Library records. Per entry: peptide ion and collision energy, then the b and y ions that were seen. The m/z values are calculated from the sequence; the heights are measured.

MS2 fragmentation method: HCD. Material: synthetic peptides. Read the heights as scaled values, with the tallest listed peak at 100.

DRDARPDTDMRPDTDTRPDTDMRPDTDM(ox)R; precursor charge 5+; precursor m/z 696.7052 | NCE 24
175.12 / 2 (y1)
307.65 / 1 (b5(2+))
322.15 / 48 (y2)
387.16 / 9 (b3)
413.69 / 6 (b7(2+))
514.56 / 1 (b13(3+))
519.23 / 100 (y8(2+))
521.73 / 8 (b9(2+))
538.23 / 5 (y4)
574.92 / 97 (y14(3+))
586.59 / 2 (b15(3+))
627.27 / 7 (y10(2+))
646.95 / 12 (y16(3+))
665.30 / 8 (b11(2+))
672.30 / 5 (b17(3+))
685.29 / 10 (y17(3+))
733.31 / 2 (y12(2+))
743.00 / 6 (b19(3+))
771.34 / 8 (b13(2+))
776.68 / 2 (b20(3+))
813.35 / 4 (y20(3+))
815.02 / 54 (b21(3+))
821.87 / 2 (b14(2+))
826.38 / 3 (b7)
879.38 / 41 (b15(2+))
885.38 / 2 (y22(3+))
1042.45 / 4 (b9)

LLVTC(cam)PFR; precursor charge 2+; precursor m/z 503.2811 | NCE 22
175.12 / 1 (y1)
227.18 / 72 (b2)
290.14 / 1 (y4(2+))
322.19 / 1 (y2)
326.24 / 12 (b3)
340.66 / 2 (y5(2+))
390.20 / 22 (y6(2+))
419.24 / 10 (y3)
427.29 / 4 (b4)
446.74 / 7 (y7(2+))
579.27 / 14 (y4)
587.32 / 2 (b5)
680.32 / 50 (y5)
779.39 / 100 (y6)
831.44 / 1 (b7)
892.47 / 7 (y7)

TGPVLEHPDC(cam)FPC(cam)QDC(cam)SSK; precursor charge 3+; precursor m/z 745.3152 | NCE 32
147.11 / 5 (y1)
159.08 / 14 (b2)
234.14 / 6 (y2)
256.13 / 8 (b3)
321.18 / 6 (y3)
355.20 / 4 (b4)
442.67 / 1 (y7(2+))
468.28 / 2 (b5)
481.21 / 18 (y4)
491.19 / 54 (y8(2+))
553.75 / 3 (b10(2+))
564.73 / 5 (y9(2+))
596.23 / 13 (y5)
597.32 / 1 (b6)
644.74 / 1 (y10(2+))
724.29 / 17 (y6)
734.38 / 7 (b7)
750.78 / 13 (y12(2+))
819.31 / 11 (y13(2+))
883.83 / 5 (y14(2+))
884.32 / 29 (y7)
940.37 / 25 (y15(2+))
946.46 / 2 (b9)
981.38 / 100 (y8)
989.91 / 15 (y16(2+))
1038.43 / 13 (y17(2+))
1066.95 / 5 (y18(2+))
1106.49 / 8 (b10)
1128.44 / 7 (y9)
1253.56 / 7 (b11)
1288.48 / 5 (y10)
1403.50 / 3 (y11)
1500.56 / 19 (y12)

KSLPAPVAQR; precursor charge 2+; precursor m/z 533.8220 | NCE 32
175.12 / 2 (y1)
216.13 / 4 (b2)
285.67 / 3 (y5(2+))
303.18 / 1 (y2)
321.19 / 1 (y6(2+))
329.22 / 9 (b3)
369.72 / 7 (y7(2+))
374.21 / 1 (y3)
426.26 / 4 (y8(2+))
473.28 / 1 (y4)
497.31 / 1 (b5)
570.34 / 16 (y5)
641.37 / 6 (y6)
693.43 / 1 (b7)
738.43 / 100 (y7)
764.47 / 1 (b8)
851.51 / 11 (y8)
892.53 / 1 (b9)
938.54 / 23 (y9)

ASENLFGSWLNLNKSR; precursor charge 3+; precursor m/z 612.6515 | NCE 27
159.08 / 7 (b2)
175.12 / 1 (y1)
262.15 / 2 (y2)
288.12 / 1 (b3)
309.19 / 1 (y5(2+))
366.21 / 1 (y6(2+))
390.25 / 1 (y3)
402.16 / 5 (b4)
422.75 / 2 (y7(2+))
504.29 / 3 (y4)
515.25 / 7 (b5)
515.79 / 4 (y8(2+))
559.31 / 6 (y9(2+))
587.82 / 52 (y10(2+))
617.37 / 2 (y5)
661.35 / 100 (y11(2+))
662.31 / 1 (b6)
717.90 / 22 (y12(2+))
731.42 / 7 (y6)
774.92 / 36 (y13(2+))
831.42 / 4 (b15(2+))
839.44 / 24 (y14(2+))
844.50 / 4 (y7)
882.96 / 8 (y15(2+))
1030.58 / 2 (y8)
1117.61 / 1 (y9)
1174.63 / 4 (y10)
1321.70 / 2 (y11)

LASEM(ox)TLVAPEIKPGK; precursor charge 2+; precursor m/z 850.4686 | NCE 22
301.19 / 70 (y3)
429.28 / 28 (y4)
542.37 / 16 (y5)
548.24 / 6 (b5)
649.29 / 4 (b6)
650.37 / 5 (y12(2+))
714.89 / 11 (y13(2+))
758.41 / 35 (y14(2+))
762.37 / 19 (b7)
768.46 / 84 (y7)
793.93 / 7 (y15(2+))
839.50 / 100 (y8)
861.44 / 53 (b8)
932.48 / 50 (b9)
938.57 / 62 (y9)
1051.65 / 15 (y10)
1152.70 / 15 (y11)
1271.66 / 14 (b12)
1399.75 / 19 (b13)

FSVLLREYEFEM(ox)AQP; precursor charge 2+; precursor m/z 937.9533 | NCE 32
116.07 / 26 (y1)
235.11 / 14 (b2)
244.13 / 6 (y2)
334.18 / 11 (b3)
447.26 / 8 (b4)
569.30 / 11 (b9(2+))
642.83 / 7 (b10(2+))
707.36 / 21 (b11(2+))
716.45 / 14 (b6)
845.49 / 16 (b7)
1008.55 / 37 (b8)
1137.59 / 100 (b9)
1284.66 / 49 (b10)
1413.70 / 57 (b11)
1560.74 / 7 (b12)
1631.78 / 11 (b13)

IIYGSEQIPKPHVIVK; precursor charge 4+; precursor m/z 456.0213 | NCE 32
147.11 / 29 (y1)
227.18 / 33 (b2)
246.18 / 30 (y2)
346.73 / 10 (y6(2+))
359.27 / 13 (y3)
410.77 / 4 (y7(2+))
447.26 / 11 (b4)
458.33 / 8 (y4)
459.30 / 34 (y8(2+))
515.84 / 8 (y9(2+))
532.30 / 9 (y14(3+))
534.29 / 4 (b5)
579.87 / 10 (y10(2+))
595.39 / 6 (y5)
644.39 / 6 (y11(2+))
687.91 / 26 (y12(2+))
692.45 / 76 (y6)
716.42 / 79 (y13(2+))
797.95 / 9 (y14(2+))
917.59 / 100 (y8)
1030.68 / 9 (y9)